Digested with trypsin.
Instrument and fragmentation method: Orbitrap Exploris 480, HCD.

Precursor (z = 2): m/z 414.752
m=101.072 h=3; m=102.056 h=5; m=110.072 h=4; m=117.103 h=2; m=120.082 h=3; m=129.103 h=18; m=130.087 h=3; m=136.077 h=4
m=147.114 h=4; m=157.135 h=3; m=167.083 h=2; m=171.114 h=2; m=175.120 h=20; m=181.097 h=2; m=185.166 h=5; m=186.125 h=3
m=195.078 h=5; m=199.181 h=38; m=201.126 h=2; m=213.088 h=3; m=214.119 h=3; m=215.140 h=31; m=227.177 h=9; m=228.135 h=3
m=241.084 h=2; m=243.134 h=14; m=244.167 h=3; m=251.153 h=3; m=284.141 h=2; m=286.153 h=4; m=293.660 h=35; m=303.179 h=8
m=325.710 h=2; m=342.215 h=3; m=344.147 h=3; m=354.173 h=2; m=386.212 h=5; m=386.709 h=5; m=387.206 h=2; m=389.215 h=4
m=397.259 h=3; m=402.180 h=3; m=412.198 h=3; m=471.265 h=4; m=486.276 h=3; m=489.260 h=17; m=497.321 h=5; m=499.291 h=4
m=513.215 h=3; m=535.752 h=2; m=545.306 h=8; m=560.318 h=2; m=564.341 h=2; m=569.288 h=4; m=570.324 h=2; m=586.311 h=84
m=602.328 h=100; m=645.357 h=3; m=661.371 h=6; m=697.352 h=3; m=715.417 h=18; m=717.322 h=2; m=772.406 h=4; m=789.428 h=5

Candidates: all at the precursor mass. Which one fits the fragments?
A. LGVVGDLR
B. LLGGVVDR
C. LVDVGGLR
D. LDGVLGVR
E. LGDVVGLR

Best fit: B
Looking at matched b and y ions, we get 3 for A, 6 for B, 2 for C, 2 for D and 3 for E.

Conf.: 98%
Assignments: y1+ = 175.120, y3+ = 389.215, y5+ = 545.306, y6+ = 602.328, y7+ = 715.417, b2+ = 227.177, y4-NH3+ = 471.265, a2+ = 199.181, int GGV = 214.119, int LGG = 228.135